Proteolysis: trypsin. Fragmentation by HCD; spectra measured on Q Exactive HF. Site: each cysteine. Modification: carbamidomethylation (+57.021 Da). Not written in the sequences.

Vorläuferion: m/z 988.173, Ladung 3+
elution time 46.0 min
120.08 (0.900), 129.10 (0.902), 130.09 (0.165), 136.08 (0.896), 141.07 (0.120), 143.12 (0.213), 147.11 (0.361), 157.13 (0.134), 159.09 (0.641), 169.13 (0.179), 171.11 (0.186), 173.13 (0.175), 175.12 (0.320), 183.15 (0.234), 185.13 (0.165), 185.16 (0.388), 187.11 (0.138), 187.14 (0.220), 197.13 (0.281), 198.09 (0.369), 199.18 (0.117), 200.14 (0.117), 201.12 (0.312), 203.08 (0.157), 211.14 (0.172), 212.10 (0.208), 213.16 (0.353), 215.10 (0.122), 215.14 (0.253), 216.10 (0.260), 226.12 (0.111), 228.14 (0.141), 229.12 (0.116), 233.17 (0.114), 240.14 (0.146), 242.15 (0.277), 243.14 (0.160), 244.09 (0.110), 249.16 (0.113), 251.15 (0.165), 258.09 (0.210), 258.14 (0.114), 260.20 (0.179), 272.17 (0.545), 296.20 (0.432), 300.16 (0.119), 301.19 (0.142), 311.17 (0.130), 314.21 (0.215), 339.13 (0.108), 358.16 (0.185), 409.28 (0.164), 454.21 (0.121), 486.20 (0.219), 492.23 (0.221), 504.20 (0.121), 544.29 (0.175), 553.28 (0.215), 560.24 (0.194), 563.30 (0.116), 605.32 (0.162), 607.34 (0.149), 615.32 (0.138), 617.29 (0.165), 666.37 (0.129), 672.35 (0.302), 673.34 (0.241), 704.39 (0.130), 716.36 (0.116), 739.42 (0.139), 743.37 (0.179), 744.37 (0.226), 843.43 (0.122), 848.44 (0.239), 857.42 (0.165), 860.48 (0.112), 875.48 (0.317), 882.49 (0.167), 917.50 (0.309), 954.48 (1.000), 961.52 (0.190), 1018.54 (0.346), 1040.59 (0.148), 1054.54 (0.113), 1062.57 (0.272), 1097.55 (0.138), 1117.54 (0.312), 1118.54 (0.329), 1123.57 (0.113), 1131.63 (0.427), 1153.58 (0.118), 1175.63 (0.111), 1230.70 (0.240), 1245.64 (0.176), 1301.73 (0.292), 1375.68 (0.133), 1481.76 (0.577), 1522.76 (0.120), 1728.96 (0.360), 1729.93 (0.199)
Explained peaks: 147.11 [y1 +K], 260.20 [y2 +L], 739.42 [y6], 1097.55 [y9 +TQE], 216.10 [b3 +GTG], 1118.54 [b11], 1481.76 [b14 +LHL], 129.10 [y1-H2O], 130.09 [y1-NH3], 141.07 [b2-H2O], 198.09 [b3-H2O], 311.17 [b4-H2O], 857.42 [b9-H2O], 120.08 [imm F], 159.09 [imm W]
Proposed sequence: GTGLGNDFLGWLHLPSSITQEHLNDLK [high]
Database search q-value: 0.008 | Observed mass: 2961.497 Da